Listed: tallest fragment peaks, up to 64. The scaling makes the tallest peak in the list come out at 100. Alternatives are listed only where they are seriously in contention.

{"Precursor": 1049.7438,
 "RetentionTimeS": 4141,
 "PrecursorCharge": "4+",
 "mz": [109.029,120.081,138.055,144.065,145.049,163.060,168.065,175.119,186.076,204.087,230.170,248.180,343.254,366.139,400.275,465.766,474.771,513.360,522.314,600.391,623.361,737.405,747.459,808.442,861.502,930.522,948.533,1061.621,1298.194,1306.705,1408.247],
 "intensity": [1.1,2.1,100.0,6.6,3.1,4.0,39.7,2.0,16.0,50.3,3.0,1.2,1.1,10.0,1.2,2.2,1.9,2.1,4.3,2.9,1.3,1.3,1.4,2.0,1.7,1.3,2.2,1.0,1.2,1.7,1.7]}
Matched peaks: 175.119 -> y1; 522.314 -> y4; 623.361 -> y5; 737.405 -> y6; 808.442 -> y7; 343.254 -> b1; 400.275 -> b2; 513.360 -> b3; 600.391 -> b4; 747.459 -> b5; 861.502 -> b6; 948.533 -> b7; 1061.621 -> b8; 930.522 -> b7-18; 138.055 -> ox HexNAc fragment; 144.065 -> ox HexNAc fragment; 168.065 -> ox HexNAc-2H2O; 186.076 -> ox HexNAc-H2O; 204.087 -> ox HexNAc; 366.139 -> ox HexHexNAc; 1306.705 -> Y0(2+); 1408.247 -> Y1(2+); 120.081 -> immonium F; 230.170 -> tag ion
Proposed peptide: [+229.1629]-LGLSFNSISAVDN[+1581.5551]GSLANTPHLR via the M+2 peak
Assignment confidence: probable, 90%
Molecular formula: C171[13C]4H286N35[15N]O81
Intensity explained: 95%
Backbone bonds with an ion: 13 of 22
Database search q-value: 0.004
Order taken from the database: S9-L16, P20-L22

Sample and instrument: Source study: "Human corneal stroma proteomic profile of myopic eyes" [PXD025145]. Sample origin: Homo sapiens. The sample: run type: fraction series; material: corneal stroma tissue (surgical lenticule); clinical group: myopia; tmt channels: low myopia (3 pools) and high myopia (3 pools); fraction: fraction 14. Protease used: trypsin. Spectra from Q Exactive, fragmentation method HCD.